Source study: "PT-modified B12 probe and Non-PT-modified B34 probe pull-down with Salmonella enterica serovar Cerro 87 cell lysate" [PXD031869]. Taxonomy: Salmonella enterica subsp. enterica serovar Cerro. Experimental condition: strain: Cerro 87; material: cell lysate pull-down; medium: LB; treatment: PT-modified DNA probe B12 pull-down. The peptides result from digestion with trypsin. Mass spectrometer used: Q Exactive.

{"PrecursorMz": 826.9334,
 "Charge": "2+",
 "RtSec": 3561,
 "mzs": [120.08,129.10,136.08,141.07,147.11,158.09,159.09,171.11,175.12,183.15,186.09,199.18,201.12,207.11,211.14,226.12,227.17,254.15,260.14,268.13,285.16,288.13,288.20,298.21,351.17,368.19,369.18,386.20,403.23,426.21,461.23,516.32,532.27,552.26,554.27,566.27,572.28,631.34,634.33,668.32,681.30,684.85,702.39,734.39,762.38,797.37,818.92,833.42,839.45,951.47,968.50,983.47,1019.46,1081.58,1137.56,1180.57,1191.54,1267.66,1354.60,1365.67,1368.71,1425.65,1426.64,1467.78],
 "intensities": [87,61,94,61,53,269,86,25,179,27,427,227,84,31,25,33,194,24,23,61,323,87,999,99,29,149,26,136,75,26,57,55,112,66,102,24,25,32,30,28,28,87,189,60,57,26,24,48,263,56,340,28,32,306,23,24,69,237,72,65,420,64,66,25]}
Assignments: 175.12 y1 +R, 288.20 y2 +L, 403.23 y3 +D, 516.32 y4 +L, 702.39 y5 +W, 839.45 y6 +H, 968.50 y7 +E, 1081.58 y8 +I, 1267.66 y9 +W, 634.33 y9^2+, 1368.71 y10 +T, 684.85 y10^2+, 1467.78 y11 +V, 734.39 y11^2+, 186.09 b2 +NA, 285.16 b3 +V, 386.20 b4 +T, 572.28 b5 +W, 951.47 b8 +IEH, 1137.56 b9 +W, 1365.67 b11 +LD, 268.13 b3-NH3, 368.19 b4-H2O, 369.18 b4-NH3, 554.27 b5-H2O, 158.09 a2, 171.11 int AV, 201.12 int VT, 260.14 int TW-CO, 288.13 int TW, 552.26 int HWLD, 566.27 int WIEH, 159.09 immonium W
Proposed peptide: NAVTWIEHWLDLR
Assignment confidence: 0.99
PTMs: none
Chemical formula: C77H113N21O20
Calculated monoisotopic mass: 1651.8471 Da
Precursor error: +3.1 ppm
Share of listed intensity explained: 74%
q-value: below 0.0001
Precursor neutral mass: 1651.852 Da
Order taken from the database: N1-A2